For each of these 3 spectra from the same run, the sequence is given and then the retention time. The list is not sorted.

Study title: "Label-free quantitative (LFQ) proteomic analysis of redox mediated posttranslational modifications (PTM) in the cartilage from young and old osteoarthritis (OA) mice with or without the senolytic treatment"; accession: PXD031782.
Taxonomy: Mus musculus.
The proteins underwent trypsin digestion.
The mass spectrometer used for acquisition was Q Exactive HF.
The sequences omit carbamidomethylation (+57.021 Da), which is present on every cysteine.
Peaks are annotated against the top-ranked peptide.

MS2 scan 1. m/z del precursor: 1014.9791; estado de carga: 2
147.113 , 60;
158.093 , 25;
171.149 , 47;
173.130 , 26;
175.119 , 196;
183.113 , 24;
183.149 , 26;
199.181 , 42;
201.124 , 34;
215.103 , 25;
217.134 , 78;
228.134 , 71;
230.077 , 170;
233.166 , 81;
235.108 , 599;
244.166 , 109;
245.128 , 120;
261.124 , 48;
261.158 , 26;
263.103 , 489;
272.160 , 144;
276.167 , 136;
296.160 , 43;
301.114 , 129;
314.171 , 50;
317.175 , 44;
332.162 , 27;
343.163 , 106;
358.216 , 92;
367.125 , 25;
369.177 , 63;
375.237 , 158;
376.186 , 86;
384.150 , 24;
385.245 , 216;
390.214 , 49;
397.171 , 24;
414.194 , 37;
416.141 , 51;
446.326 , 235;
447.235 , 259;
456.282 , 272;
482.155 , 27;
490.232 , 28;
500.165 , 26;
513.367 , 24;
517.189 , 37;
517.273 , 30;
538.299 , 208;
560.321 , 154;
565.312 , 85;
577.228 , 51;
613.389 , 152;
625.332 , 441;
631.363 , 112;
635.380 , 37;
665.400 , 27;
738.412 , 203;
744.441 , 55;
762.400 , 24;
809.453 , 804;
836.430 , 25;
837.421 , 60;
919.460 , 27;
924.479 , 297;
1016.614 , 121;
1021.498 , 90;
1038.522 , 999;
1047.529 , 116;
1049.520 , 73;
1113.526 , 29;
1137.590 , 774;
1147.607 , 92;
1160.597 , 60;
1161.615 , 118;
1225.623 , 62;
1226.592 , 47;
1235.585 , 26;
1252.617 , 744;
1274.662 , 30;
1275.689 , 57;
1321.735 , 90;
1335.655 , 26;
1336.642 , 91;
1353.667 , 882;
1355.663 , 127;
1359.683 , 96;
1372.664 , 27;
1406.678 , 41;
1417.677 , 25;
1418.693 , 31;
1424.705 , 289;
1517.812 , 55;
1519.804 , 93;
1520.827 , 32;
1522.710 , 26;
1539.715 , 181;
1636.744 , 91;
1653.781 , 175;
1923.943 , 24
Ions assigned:
- 175.119: y1
- 276.167: y2
- 375.237: y3
- 538.299: y4
- 625.332: y5
- 738.412: y6
- 809.453: y7
- 924.479: y8
- 1038.522: y9
- 1137.590: y10
- 1252.617: y11
- 1353.667: y12
- 1424.705: y13
- 1653.781: y15
- 263.103: b2
- 376.186: b3
- 490.232: b4
- 158.093: y1-NH3
- 1021.498: y9-NH3
- 1235.585: y11-NH3
- 1335.655: y12-H2O
- 1336.642: y12-NH3
- 1522.710: y14-NH3
- 235.108: a2
- 173.130: int LS-CO
- 183.113: int LS-H2O
- 201.124: int LS
- 215.103: int DV
- 228.134: int IN
- 230.077: int ND
- 233.166: int FI-CO
- 261.158: int FI
- 272.160: int ALS
- 301.114: int NDA
- 343.163: int IND
Putative peptide: DFINDATDVNDALSYVTR
Estimated probability: 99%
RT: 52.5 min

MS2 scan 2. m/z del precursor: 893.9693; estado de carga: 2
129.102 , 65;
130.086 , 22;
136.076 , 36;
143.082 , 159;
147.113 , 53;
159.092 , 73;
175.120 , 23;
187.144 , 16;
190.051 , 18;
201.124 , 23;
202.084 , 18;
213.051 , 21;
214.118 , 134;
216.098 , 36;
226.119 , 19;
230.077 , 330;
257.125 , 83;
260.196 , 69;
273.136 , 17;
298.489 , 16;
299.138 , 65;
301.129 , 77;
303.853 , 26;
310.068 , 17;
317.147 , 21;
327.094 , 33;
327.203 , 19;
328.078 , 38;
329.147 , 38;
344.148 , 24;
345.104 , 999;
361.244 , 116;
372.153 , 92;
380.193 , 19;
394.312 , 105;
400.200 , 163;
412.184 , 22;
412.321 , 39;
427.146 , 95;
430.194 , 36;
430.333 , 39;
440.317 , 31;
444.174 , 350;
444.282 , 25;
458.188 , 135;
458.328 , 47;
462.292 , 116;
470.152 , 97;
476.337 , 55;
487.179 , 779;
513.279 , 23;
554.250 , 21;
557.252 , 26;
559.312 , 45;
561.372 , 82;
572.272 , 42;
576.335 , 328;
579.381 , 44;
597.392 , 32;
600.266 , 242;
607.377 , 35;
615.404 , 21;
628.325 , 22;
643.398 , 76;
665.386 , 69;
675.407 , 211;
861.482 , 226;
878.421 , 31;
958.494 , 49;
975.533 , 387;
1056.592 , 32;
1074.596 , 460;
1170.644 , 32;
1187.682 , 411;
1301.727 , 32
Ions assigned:
- 147.113: y1
- 260.196: y2
- 361.244: y3
- 462.292: y4
- 576.335: y5
- 675.407: y6
- 861.482: y7
- 975.533: y8
- 1074.596: y9
- 1187.682: y10
- 143.082: b1
- 257.125: b2
- 372.153: b3
- 487.179: b4
- 600.266: b5
- 129.102: y1-H2O
- 130.086: y1-NH3
- 444.282: y4-H2O
- 559.312: y5-NH3
- 958.494: y8-NH3
- 1056.592: y9-H2O
- 1170.644: y10-NH3
- 470.152: b4-NH3
- 572.272: a5
- 202.084: int ND-CO
- 214.118: int VN
- 216.098: int NT
- 230.077: int ND
- 273.136: int NW-CO
- 299.138: int NTT-H2O
- 301.129: int NW
- 317.147: int NTT
- 327.203: int IVN
- 344.148: int DDI
- 345.104: int NDD
- 400.200: int VNW
- 458.188: int NDDI
- 513.279: int IVNW
- 159.092: Imm-W
Putative peptide: [+43.0058]-VNDDIIVNWVNTTLK
Estimated probability: 85%
RT: 65.8 min

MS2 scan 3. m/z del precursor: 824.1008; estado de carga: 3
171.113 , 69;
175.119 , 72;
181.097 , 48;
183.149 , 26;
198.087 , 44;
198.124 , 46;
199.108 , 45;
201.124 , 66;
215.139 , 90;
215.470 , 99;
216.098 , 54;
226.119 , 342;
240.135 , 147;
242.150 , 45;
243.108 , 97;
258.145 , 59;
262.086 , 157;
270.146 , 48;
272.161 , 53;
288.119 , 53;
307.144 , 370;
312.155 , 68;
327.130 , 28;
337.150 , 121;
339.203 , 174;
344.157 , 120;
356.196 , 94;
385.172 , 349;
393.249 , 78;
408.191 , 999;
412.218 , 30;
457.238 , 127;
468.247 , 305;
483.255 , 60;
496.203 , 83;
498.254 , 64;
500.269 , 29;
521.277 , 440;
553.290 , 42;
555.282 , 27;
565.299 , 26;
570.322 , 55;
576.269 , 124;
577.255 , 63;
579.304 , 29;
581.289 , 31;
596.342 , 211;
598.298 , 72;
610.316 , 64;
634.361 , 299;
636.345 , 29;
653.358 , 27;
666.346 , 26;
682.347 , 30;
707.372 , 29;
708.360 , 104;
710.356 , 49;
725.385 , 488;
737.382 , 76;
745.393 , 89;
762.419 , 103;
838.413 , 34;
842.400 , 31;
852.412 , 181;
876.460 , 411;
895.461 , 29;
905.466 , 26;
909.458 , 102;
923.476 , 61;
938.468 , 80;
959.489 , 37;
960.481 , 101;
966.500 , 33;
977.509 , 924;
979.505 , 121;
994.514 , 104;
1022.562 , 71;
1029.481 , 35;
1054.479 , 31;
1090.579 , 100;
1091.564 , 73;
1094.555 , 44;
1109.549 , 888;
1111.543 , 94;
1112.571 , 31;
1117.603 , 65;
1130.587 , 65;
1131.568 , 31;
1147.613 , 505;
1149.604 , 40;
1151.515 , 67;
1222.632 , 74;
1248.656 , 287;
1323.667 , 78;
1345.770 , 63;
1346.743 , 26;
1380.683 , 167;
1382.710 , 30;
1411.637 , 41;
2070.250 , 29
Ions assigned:
- 307.144: y2
- 408.191: y3
- 521.277: y4
- 634.361: y5
- 762.419: y6
- 876.460: y7
- 977.509: y8
- 1090.579: y9
- 1147.613: y10
- 1248.656: y11
- 258.145: b2
- 483.255: b4
- 596.342: b5
- 725.385: b6
- 923.476: b8
- 994.514: b9
- 1109.549: b10
- 555.282: b10²⁺
- 1222.632: b11
- 1323.667: b12
- 1380.683: b13
- 745.393: y6-NH3
- 959.489: y8-H2O
- 960.481: y8-NH3
- 1130.587: y10-NH3
- 565.299: y10-H2O²⁺
- 240.135: b2-H2O
- 707.372: b6-H2O
- 708.360: b6-NH3
- 905.466: b8-H2O
- 682.347: b13-NH3²⁺
- 966.500: b18-H2O²⁺
- 171.113: int GI
- 181.097: int PT-H2O
- 198.087: int TN-H2O
- 198.124: int PQ-CO
- 199.108: int PT
- 215.139: int LT
- 216.098: int TN
- 226.119: int PQ
- 242.150: int QI
- 243.108: int NQ
- 262.086: int TC
- 270.146: int PTA
- 272.161: int LTG
- 288.119: int TAD
- 339.203: int PQI
- 344.157: int TNQ
- 356.196: int NQL
- 385.172: int PTAD
- 457.238: int ITNQ
- 468.247: int EPQI
- 498.254: int PTADL
- 666.346: int PQIEPT
Putative peptide: KEPQIEPTADLTGITNQLITCK
Estimated probability: 99%
RT: 46.5 min